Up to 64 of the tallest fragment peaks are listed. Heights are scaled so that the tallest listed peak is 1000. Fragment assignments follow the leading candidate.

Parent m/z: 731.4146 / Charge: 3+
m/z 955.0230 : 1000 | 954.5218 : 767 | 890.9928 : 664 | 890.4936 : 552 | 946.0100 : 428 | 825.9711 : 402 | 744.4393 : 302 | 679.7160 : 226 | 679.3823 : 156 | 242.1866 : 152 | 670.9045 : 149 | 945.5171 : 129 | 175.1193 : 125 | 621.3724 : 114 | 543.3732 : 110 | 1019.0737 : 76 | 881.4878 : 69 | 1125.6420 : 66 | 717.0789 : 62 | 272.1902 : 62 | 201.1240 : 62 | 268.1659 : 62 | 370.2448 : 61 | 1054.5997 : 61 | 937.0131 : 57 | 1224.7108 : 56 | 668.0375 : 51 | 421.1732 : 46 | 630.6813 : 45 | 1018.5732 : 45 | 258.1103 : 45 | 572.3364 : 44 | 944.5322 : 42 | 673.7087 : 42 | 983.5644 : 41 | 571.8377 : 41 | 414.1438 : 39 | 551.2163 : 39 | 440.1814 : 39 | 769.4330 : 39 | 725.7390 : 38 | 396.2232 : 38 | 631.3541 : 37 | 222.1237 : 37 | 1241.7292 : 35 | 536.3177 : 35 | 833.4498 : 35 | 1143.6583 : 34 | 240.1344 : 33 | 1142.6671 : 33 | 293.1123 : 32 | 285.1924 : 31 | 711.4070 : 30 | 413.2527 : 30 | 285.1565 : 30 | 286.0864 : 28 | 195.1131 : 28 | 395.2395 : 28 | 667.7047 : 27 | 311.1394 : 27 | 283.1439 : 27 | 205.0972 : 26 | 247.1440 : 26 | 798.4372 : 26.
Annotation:
mz,ion
955.0230,y16²⁺ isotope
954.5218,y16²⁺
890.9928,y15²⁺ isotope
890.4936,y15²⁺
946.0100,y16-NH3²⁺
825.9711,y14²⁺
744.4393,y13²⁺
679.7160,y17³⁺ isotope
679.3823,y17³⁺
670.9045,y12²⁺
945.5171,y16-H2O²⁺
175.1193,y1
621.3724,y11²⁺
543.3732,y4
1019.0737,y17²⁺ isotope
881.4878,y15-H2O²⁺
1125.6420,y10-NH3
272.1902,y4²⁺
268.1659,b2-NH3
1054.5997,y9-NH3
1224.7108,y11-NH3
421.1732,QEY internal
1018.5732,y17²⁺
258.1103,QE internal
572.3364,y10²⁺ isotope
983.5644,y8-NH3
571.8377,y10²⁺
440.1814,EYF internal
769.4330,y6-NH3
725.7390,precursor-NH3³⁺
396.2232,b3-NH3
1241.7292,y11
536.3177,y9²⁺
1142.6671,y10
293.1123,EY internal
285.1924,b2
413.2527,b3
395.2395,b3-H2O
311.1394,YF internal
283.1439,YF-CO internal
247.1440,FV internal
Possible identities:
* (carb)-LKQEYFVVAATLQDVIRR 0.85
Modifications: carbamylation on the N-terminus
Theoretical neutral mass: 2191.2113 Da
Mass error: +4.8 ppm
Intensity explained: 86%
Residues the ladder does not order: A10-D14, V15-R17

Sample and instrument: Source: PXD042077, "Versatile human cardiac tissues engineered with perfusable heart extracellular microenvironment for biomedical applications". Source organism: Sus scrofa domesticus. Porcine hearts decellularized and processed to ECM hydrogel; bottom-up proteomics digestion; LC-MS/MS on Q Exactive HF. Sample details: material: decellularized heart extracellular matrix hydrogel. The protein sample was treated with trypsin for digestion. Instrument used: Q Exactive HF. Fragmentation used: HCD.